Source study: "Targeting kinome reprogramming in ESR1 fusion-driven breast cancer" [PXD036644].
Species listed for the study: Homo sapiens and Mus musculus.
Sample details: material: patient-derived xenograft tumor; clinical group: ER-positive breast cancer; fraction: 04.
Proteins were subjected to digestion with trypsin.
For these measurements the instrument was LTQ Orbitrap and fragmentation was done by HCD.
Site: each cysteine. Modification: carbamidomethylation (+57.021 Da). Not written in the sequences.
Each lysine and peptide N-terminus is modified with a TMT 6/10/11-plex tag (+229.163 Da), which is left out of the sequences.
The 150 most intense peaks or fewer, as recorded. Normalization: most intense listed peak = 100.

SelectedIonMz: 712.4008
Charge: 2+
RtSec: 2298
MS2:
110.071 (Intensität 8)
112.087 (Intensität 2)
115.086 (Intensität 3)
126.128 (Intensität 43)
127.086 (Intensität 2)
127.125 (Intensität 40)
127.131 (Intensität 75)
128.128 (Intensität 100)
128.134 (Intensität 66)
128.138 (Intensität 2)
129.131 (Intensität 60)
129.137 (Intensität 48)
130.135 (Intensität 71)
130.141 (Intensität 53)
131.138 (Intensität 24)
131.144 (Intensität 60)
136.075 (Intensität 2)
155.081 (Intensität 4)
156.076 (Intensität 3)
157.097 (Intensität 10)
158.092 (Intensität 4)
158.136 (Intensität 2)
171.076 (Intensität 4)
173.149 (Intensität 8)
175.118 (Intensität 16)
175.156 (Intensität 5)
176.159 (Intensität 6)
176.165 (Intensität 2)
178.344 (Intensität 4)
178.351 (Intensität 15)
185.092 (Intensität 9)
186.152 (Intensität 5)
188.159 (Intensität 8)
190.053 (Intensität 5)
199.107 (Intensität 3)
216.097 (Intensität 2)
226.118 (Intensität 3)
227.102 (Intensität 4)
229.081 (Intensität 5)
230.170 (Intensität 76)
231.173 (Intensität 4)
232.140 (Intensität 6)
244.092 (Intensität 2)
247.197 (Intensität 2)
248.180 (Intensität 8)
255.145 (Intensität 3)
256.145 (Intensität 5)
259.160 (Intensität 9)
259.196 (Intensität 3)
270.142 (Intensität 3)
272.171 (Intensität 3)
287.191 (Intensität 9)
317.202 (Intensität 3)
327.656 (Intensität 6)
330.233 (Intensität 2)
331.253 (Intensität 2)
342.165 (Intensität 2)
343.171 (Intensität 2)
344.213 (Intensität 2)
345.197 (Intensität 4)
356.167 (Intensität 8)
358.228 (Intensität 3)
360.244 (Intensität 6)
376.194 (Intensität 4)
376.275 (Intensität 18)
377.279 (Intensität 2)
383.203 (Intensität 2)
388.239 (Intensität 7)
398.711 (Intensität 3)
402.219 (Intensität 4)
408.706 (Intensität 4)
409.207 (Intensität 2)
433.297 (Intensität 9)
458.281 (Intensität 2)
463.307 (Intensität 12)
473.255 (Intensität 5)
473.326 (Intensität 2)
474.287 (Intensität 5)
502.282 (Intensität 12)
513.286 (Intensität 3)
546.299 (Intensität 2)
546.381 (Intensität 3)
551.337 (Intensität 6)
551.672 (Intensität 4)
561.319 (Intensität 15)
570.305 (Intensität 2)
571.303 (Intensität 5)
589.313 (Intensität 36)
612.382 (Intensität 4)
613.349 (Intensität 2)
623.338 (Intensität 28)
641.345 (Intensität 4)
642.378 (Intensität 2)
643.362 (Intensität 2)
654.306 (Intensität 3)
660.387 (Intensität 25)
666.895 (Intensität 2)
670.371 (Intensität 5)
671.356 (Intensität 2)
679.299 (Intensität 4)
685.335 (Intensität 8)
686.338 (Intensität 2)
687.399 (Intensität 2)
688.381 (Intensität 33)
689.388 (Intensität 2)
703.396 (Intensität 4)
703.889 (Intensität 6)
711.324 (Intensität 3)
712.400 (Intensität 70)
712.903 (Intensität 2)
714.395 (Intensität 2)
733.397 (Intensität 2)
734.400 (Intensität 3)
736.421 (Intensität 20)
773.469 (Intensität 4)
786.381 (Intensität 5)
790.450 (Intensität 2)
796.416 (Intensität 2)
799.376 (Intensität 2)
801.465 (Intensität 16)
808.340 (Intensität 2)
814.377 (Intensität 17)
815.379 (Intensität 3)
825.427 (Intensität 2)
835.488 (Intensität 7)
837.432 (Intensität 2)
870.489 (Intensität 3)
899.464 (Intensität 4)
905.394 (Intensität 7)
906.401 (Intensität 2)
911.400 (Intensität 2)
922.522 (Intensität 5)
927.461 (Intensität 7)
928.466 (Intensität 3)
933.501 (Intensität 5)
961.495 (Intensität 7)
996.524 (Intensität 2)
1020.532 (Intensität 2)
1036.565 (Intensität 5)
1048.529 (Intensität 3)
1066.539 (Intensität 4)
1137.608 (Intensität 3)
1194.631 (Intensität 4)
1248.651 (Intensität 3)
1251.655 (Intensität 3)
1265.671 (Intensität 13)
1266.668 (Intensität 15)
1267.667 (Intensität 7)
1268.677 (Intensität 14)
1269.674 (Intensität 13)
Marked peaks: tag reporter 128.128, whole tag 230.170, tag reporter 127.131, tag reporter 130.135, precursor++ 712.400, tag reporter 128.134, tag reporter 131.144, tag reporter 129.131, tag reporter 130.141, tag reporter 129.137, tag reporter 126.128, tag reporter 127.125, b4 589.313, b5 688.381, y3 623.338, a5 660.387, tag reporter 131.138, y4 736.421, y1 376.275, b6 801.465, a4 561.319, b3 502.282, y2 463.307, b1 287.191, b2 388.239, b7 961.495, y5 835.488, precursor-NH3++ 703.889, a2 360.244, b5-H2O 670.371, y6 922.522, y7 1036.565, a7 933.501, a3 474.287, b4-H2O 571.303, precursor-H2O++ 703.396, whole tag isotope 231.173, a6 773.469, a1 259.196, b8 1048.529, y8 1137.608, y1 isotope 377.279, precursor++ isotope 712.903, a8 1020.532, b5 isotope 689.388, tag reporter 128.138, b5-NH3 671.356
Best candidate: GTNSVICSK
Match probability: 0.99
Alternative assignments: none in contention
Formula: C54[13C]8H108N14[15N]2O19S; Explained intensity: 71%; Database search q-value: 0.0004; From protein: Small ribosomal subunit protein mS31 (MRPS31, Q92665); Location: 61-69; Protein's organism: Homo sapiens; Precursor neutral mass: 1422.787 Da; Cleavage: one end was not made by the enzyme; Order not shown by the fragments: none